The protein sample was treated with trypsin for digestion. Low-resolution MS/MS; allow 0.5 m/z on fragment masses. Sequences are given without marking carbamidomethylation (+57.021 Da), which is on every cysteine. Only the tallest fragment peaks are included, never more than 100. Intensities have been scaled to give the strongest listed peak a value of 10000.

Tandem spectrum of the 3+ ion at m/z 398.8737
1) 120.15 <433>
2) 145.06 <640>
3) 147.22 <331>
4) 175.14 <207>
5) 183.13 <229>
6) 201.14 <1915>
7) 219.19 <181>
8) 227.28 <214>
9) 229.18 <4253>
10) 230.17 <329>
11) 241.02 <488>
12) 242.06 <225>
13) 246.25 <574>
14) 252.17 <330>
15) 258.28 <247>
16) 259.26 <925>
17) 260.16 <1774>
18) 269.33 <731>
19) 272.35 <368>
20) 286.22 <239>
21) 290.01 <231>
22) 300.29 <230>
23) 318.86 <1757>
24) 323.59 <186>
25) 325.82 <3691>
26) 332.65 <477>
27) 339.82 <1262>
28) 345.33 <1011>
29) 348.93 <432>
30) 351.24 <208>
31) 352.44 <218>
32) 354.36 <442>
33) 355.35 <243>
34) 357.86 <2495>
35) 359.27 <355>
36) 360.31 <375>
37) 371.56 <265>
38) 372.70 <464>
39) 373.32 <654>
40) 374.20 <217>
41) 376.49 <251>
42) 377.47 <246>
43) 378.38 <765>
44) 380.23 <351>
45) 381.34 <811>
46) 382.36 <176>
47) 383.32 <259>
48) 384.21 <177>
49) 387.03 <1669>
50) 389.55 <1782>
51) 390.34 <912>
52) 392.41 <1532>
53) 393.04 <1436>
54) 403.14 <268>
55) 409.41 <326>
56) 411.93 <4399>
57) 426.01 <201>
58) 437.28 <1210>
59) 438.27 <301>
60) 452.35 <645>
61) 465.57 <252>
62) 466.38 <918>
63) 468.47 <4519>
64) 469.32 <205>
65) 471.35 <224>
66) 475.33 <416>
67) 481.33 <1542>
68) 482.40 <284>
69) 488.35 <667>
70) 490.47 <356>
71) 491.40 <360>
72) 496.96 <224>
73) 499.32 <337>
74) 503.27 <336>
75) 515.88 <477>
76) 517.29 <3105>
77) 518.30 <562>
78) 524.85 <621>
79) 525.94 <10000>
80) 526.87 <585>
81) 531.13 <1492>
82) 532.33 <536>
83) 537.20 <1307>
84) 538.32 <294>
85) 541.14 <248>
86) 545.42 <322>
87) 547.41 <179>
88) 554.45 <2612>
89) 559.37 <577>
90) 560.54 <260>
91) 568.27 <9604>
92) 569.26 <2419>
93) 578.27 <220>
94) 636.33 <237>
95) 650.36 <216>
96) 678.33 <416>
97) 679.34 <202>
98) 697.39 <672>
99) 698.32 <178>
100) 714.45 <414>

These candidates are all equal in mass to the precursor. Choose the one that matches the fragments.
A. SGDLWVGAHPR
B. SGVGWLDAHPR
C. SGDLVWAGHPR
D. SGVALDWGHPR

Choice A, SGDLWVGAHPR.

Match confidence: almost certain
Marked peaks: y1 (175.14), y5 (537.20), y6 (636.33), y6^2+ (318.86), y7^2+ (411.93), y8^2+ (468.47), y9^2+ (525.94), y10^2+ (554.45), b2 (145.06), b3 (260.16), precursor-H2O^3+ (393.04), y5 iso1 (538.32)